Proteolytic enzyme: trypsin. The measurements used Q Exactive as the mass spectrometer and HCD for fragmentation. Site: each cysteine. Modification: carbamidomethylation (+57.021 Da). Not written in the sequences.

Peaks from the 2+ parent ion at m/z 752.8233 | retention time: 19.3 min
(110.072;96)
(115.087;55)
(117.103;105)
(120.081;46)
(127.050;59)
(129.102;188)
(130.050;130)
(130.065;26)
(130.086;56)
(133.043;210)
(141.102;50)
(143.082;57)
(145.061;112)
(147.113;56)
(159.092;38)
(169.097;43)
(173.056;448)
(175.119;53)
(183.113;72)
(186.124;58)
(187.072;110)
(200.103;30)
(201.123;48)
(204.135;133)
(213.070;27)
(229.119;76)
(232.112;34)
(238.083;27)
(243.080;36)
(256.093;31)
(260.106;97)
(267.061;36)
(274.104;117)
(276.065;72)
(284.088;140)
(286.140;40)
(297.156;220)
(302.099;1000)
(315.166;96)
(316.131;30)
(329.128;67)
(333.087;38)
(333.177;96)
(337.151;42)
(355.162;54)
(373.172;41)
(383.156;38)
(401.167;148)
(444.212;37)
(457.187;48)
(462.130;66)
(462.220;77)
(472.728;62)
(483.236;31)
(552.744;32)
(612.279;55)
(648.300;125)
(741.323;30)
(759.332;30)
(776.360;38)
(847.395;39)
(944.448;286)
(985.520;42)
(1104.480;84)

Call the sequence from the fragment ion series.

Given a precursor m/z of 752.8233 and a charge of 2+, the neutral mass equals 1503.632 Da.

Beginning at water plus a proton (19.018), read the y ions from the C-terminus:
y1 147.113: +128.095 = K
y2 204.135: +57.022 = G
y3 333.177: +129.042 = E
y4 462.220: +129.043 = E
y5 648.300: +186.080 = W
y6 776.360: +128.060 = Q
y7 847.395: +71.035 = A
y8 944.448: +97.053 = P
y9 1104.480: +160.032 = C(+57.02)
What is left from the last y ion to MH+: 400.16 = a stretch that the mass alone does not identify

From the N-terminus, the b series, with one proton (1.007) as its origin:
b2 173.056: +172.049 = maybe D + G; order not shown
b3 302.099: +129.043 = E
b4 401.167: +99.068 = V

These singly charged ions give only part of the sequence: [gap 172.049]EVCPAQWEEGK.

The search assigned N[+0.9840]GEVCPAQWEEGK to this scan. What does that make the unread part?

172.049 Da is N[+0.9840]G, whose residues add up to 172.048.
Calculated mass 1503.630 Da; observed 1503.632 Da.

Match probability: 99%
Ions assigned: y1 at 147.113; y2 at 204.135; y3 at 333.177; y4 at 462.220; y5 at 648.300; y6 at 776.360; y7 at 847.395; y8 at 944.448; y8 2+ at 472.728; y9 at 1104.480; y9 2+ at 552.744; b2 at 173.056; b3 at 302.099; b4 at 401.167; y1-H2O at 129.102; y1-NH3 at 130.086; y2-H2O at 186.124; y3-H2O at 315.166; y4-H2O at 444.212; y6-NH3 at 759.332; b3-H2O at 284.088; b4-H2O at 383.156; a2 at 145.061; a3 at 274.104; a4 at 373.172; int PA-CO at 141.102; int PA at 169.097; int GE at 187.072; int AQ at 200.103; int EV-CO at 201.123; int EV at 229.119; int VC-CO at 232.112; int VC at 260.106; int GEV at 286.140; int PAQ at 297.156; int WE at 316.131; int CPA at 329.128; int CPAQ at 457.187; int PAQW at 483.236; int PAQWE at 612.279; int PAQWEE at 741.323; C(cam) immonium at 133.043; W immonium at 159.092